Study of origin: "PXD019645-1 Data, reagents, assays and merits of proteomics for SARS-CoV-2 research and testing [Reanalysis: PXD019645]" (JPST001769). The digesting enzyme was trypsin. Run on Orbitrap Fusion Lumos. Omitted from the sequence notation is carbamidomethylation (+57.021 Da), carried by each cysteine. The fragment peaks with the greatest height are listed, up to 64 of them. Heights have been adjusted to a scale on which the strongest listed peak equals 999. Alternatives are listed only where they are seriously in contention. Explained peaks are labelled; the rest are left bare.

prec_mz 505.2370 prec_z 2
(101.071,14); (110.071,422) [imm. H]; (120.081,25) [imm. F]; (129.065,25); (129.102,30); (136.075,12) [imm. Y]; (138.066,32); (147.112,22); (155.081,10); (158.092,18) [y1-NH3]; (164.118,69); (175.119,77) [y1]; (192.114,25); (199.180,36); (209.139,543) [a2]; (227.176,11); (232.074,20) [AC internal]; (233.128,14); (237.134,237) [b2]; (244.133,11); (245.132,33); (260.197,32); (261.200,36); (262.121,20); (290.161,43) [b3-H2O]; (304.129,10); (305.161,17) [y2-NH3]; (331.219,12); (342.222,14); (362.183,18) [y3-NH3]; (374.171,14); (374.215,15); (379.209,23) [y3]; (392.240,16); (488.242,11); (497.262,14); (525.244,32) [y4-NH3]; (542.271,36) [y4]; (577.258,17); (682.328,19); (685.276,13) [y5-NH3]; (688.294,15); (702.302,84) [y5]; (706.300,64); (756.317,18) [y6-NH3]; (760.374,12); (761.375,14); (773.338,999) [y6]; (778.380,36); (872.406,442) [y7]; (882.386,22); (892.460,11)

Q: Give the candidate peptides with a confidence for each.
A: HVACYGFR [99%]